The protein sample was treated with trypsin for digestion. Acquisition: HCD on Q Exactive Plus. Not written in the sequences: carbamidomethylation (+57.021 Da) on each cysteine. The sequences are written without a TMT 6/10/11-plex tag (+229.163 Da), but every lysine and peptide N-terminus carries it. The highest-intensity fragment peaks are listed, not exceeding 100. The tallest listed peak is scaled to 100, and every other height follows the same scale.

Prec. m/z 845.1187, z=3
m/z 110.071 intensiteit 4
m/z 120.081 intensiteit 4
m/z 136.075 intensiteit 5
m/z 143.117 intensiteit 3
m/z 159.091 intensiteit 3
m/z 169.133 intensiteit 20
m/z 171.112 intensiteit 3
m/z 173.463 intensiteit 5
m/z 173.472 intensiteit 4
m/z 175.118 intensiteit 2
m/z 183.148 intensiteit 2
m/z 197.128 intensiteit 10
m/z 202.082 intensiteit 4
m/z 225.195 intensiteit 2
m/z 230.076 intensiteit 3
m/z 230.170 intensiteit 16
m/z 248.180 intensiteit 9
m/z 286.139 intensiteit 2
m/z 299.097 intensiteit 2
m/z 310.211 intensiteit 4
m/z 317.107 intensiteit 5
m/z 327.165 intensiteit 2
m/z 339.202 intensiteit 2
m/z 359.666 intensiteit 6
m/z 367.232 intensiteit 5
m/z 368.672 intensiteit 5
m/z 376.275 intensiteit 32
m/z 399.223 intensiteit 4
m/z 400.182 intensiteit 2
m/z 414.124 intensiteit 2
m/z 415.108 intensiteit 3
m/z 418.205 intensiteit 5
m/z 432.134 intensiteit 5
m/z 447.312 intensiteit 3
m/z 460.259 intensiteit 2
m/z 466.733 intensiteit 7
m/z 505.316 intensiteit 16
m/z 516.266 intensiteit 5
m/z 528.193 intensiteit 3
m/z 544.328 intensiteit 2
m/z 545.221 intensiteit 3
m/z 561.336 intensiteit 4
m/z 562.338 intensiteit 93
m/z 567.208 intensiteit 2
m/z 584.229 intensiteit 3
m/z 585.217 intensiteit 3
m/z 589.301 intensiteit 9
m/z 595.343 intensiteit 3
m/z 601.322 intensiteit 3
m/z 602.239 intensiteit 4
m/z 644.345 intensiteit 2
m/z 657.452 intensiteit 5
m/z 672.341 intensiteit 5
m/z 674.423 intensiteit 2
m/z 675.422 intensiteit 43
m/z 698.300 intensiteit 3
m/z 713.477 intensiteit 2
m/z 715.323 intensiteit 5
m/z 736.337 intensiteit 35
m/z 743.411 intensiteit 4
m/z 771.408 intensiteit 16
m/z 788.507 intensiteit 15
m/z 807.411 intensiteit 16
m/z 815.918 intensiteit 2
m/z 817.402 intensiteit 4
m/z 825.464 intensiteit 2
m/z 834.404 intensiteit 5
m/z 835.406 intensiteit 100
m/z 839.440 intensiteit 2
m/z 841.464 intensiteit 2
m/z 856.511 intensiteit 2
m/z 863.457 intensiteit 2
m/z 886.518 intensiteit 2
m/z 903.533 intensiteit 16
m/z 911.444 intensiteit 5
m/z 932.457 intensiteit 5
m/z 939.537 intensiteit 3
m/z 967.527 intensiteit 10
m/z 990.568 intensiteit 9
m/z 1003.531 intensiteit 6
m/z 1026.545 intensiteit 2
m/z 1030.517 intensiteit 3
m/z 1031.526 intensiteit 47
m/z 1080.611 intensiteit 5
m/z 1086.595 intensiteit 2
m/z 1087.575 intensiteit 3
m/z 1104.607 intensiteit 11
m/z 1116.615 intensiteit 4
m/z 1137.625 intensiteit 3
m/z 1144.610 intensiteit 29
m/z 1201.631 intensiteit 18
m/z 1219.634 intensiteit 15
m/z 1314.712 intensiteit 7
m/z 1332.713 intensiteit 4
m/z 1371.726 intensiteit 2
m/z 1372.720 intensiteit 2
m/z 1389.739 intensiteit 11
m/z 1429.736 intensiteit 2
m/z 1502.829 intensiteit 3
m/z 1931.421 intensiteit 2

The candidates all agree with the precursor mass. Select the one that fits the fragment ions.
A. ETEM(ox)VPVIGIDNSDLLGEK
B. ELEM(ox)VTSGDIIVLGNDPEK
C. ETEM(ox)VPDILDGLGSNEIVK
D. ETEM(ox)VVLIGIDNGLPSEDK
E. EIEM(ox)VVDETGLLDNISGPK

Answer: A
Matched b and y ion counts: 22 for A, 3 for B, 6 for C, 5 for D and 2 for E.

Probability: 99%
Assignments: 376.275 (y1 +K); 505.316 (y2 +E); 562.338 (y3 +G); 675.422 (y4 +L); 788.507 (y5 +L); 903.533 (y6 +D); 990.568 (y7 +S); 1104.607 (y8 +N); 1219.634 (y9 +D); 1332.713 (y10 +I); 1389.739 (y11 +G); 1502.829 (y12 +I); 460.259 (b2 +ET); 589.301 (b3 +E); 736.337 (b4 +M(ox)); 835.406 (b5 +V); 932.457 (b6 +P); 1031.526 (b7 +V); 1144.610 (b8 +I); 1201.631 (b9 +G); 1314.712 (b10 +I); 1429.736 (b11 +D); 544.328 (y3-H2O); 1086.595 (y8-H2O); 1087.575 (y8-NH3); 601.322 (y9-H2O²⁺); 1371.726 (y11-H2O); 1372.720 (y11-NH3); 841.464 (y14-NH3²⁺); 672.341 (b4-CH4SO); 771.408 (b5-CH4SO); 817.402 (b5-H2O); 967.527 (b7-CH4SO); 1080.611 (b8-CH4SO); 1137.625 (b9-CH4SO); 807.411 (a5); 1003.531 (a7); 1116.615 (a8); 839.440 (prec-NH3³⁺); 143.117 (internal-IG-CO); 169.133 (internal-VP-CO); 171.112 (internal-IG); 197.128 (internal-VP); 202.082 (internal-NS); 230.076 (internal-DN); 286.139 (internal-GID); 299.097 (internal-DNS-H2O); 310.211 (internal-PVI); 317.107 (internal-DNS); 367.232 (internal-PVIG); 399.223 (internal-IGID); 400.182 (internal-GIDN); 432.134 (internal-DNSD); 595.343 (internal-PVIGID); 230.170 (tag ion)